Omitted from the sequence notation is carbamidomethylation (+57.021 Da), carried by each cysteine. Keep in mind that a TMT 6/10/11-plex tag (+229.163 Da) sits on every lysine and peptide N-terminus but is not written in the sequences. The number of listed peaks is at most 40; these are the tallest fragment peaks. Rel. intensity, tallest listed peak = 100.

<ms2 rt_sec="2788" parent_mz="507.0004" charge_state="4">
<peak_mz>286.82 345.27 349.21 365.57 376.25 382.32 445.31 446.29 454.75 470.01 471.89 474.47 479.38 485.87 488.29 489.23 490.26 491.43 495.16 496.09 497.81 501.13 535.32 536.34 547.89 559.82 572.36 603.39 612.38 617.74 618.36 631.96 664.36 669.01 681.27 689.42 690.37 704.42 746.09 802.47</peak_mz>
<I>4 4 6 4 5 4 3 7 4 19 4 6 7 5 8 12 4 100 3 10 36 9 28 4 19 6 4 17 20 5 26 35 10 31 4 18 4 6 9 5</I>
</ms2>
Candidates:
1. VCEALEHGHVEWSSR - confident, 99%
Modifications: only the fixed ones
Error: -0.6 ppm
Share of listed intensity explained: 62%
Bond coverage: 10 of 14
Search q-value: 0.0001
Protein: Prolyl 3-hydroxylase OGFOD1 (OGFOD1, Q8N543)
Organism: Homo sapiens
Neutral mass: 2023.972 Da
Order not fixed by the main ion series: V1-C2, G8-H9, S13-R15
Ions assigned: 349.21 (y3) | 382.32 (y6 2+) | 470.01 (y12 3+) | 479.38 (y8 2+) | 489.23 (b2) | 490.26 (b2 iso1) | 497.81 (b11 3+) | 535.32 (y4) | 536.34 (y4 iso1) | 547.89 (y9 2+) | 603.39 (y10-H2O 2+) | 612.38 (y10 2+) | 618.36 (b3) | 631.96 (b9 2+) | 664.36 (y5) | 669.01 (y11 2+) | 689.42 (b4) | 690.37 (b4 iso1) | 704.42 (y12 2+) | 746.09 (b11 2+) | 802.47 (b5)

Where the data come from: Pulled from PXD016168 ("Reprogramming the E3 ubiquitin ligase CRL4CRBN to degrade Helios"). The sample was sourced from Homo sapiens. Sample details: run type: fraction series; strain: Jurkat; material: cells; health: T-cell acute lymphoblastic leukemia cell line; time: 4 hours; tmt channels: vehicle (DMSO) x3, ALV1 1 µM, ALV2 1 µM; fraction: 11. The proteins had been digested by trypsin. The spectra come from Orbitrap Fusion Lumos, and fragmentation was by CID. Fragment masses are of low resolution, good to about 0.5 m/z.